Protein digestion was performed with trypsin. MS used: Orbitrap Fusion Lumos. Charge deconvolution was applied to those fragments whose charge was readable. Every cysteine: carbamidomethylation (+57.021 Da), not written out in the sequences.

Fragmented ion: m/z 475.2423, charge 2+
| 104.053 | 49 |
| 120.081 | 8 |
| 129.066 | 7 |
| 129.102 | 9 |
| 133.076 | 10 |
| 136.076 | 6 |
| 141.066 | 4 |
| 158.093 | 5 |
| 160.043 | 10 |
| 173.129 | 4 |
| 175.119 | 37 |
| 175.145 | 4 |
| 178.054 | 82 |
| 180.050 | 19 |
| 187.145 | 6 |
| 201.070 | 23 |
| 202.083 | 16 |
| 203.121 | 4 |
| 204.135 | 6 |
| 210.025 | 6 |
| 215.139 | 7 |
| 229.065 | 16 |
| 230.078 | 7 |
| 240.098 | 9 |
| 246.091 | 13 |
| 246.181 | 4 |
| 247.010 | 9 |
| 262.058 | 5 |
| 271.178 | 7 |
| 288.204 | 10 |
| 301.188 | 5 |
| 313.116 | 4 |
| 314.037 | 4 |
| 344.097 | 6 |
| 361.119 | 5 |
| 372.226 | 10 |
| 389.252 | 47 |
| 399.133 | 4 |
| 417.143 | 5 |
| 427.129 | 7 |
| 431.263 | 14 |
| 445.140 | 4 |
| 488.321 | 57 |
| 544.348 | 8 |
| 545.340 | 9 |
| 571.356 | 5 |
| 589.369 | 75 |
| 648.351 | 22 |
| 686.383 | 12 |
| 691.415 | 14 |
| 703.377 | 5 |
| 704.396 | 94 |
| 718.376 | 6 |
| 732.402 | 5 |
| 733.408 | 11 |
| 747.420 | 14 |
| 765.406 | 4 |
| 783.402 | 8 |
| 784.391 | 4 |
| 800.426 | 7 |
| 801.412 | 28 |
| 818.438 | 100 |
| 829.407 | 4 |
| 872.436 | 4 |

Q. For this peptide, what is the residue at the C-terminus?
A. Arginine (R)

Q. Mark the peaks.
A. 104.053 is immonium M | 158.093 is y1-17 | 175.119 is y1 | 187.145 is internal TI-28 | 202.083 is internal ND-28 | 215.139 is internal TI | 229.065 is b2-17 | 230.078 is internal ND | 246.091 is b2 | 271.178 is y2-17 | 288.204 is y2 | 361.119 is b3 | 372.226 is y3-17 | 389.252 is y3 | 445.140 is b4-17 | 488.321 is y4 | 571.356 is y5-18 | 589.369 is y5 | 686.383 is y6-18 | 704.396 is y6 | 800.426 is y7-18 | 801.412 is y7-17 | 818.438 is y7

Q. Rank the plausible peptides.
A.
- MNDTVTIR (0.90)
- MNDTVTLR (0.10)
The I/L forms fit the peaks equally well.

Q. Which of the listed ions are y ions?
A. y1, y2, y3, y4, y5, y6 and y7.

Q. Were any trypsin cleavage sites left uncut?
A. There are none.

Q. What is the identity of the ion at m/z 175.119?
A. For m/z 175.119, the assignment is y1: the last residue (R), charge 1+.

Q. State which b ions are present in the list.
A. b2 and b3.